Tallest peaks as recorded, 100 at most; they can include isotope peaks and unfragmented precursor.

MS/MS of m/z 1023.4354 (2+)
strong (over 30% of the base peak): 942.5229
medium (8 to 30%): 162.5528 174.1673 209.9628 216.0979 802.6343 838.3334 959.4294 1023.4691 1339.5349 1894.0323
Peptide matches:
#1 SQLNSLSM[+15.9949]AMEASSDDDTK | 40%
#2 SQLNSLSMAM[+15.9949]EASSDDDTK | 20%
#3 another sequence or form | 40%
These differ only in where the modification sits.
Observed mass: 2044.856 Da
Peak assignments under the best match: y(8)+ at 838.3334, b(2)+ at 216.0979, y(13)-CH4SO+ at 1339.5349

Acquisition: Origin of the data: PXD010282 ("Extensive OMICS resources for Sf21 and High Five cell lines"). The study covers Spodoptera frugiperda and Trichoplusia ni. Conditions of this sample: strain: High Five; material: cells; extract: tryptic peptides, high pH reversed-phase prefractionated; method: MaxQuant Andromeda peak list, HCD FTMS. Proteins were digested with trypsin. Fragment m/z values are singly charged equivalents where a charge could be assigned, and as recorded otherwise.